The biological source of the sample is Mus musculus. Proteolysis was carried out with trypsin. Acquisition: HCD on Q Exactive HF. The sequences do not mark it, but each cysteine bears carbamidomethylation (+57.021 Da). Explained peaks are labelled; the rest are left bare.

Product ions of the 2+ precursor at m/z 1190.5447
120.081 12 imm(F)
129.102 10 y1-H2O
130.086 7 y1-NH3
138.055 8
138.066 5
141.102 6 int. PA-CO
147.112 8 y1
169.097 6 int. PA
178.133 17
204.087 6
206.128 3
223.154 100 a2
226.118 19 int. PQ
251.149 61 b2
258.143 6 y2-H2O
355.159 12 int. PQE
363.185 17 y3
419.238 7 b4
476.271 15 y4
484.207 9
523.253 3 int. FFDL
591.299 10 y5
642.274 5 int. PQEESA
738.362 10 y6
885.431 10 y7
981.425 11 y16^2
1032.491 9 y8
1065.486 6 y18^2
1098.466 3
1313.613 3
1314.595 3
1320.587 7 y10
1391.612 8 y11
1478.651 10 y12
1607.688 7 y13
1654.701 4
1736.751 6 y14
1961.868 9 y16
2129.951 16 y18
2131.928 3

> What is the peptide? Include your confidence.
HIPAPQEESACQFFFDLSEK
Confidence in the match: 99%

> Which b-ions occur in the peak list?
b2 and b4.

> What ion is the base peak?
m/z 223.154 = a2; the first 2 residues (HI), charge 1+, minus CO.